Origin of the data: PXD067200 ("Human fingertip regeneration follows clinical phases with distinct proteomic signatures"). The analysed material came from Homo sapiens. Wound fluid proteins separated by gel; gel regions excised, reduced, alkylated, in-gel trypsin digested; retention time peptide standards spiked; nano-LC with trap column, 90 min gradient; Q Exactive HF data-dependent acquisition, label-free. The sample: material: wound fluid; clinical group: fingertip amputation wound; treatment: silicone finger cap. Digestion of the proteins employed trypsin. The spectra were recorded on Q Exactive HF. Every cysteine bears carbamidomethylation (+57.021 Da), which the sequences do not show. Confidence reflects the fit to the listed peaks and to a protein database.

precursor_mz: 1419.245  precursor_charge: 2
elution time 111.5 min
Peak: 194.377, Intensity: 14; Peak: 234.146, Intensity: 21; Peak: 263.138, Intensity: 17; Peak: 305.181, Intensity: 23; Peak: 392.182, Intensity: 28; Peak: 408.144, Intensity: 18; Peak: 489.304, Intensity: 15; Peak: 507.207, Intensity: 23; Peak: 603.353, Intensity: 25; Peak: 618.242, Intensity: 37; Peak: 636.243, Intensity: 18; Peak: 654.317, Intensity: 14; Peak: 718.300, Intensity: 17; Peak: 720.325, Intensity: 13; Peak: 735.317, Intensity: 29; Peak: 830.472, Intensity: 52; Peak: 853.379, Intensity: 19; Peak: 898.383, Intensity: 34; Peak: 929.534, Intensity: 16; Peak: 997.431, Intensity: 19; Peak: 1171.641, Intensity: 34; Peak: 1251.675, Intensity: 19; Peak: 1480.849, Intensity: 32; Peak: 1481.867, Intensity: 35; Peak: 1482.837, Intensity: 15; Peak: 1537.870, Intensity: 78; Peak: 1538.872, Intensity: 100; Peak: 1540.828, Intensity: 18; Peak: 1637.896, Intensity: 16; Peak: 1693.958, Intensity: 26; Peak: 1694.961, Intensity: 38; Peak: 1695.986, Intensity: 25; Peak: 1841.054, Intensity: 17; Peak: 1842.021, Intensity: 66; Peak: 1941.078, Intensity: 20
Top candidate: EDYLDVYVFGVGPLVNQVNINALASK
Confidence: secure
Other contenders: nothing close
Modifications: none; Formula: C130H201N31O40; Theoretical neutral mass: 2836.4647 Da; Share of listed intensity explained: 69%; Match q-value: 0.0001; From protein: Complement factor B (CFB, P00751); Order taken from the database: E1-Y3, L4-D5, G10-V11, P13-V15, N16-Q17, N19-I20, A22-L23, S25-K26
Peak identities: 234.146: y2, 305.181: y3, 489.304: y5, 603.353: y6, 830.472: y8, 929.534: y9, 1171.641: y11, 1480.849: y14, 1537.870: y15, 1693.958: y17, 1841.054: y18, 408.144: b3, 636.243: b5, 735.317: b6, 898.383: b7, 618.242: b5-H2O, 263.138: int(VY), 392.182: int(DYL), 507.207: int(DYLD), 1538.872: y15 isotope, 1694.961: y17 isotope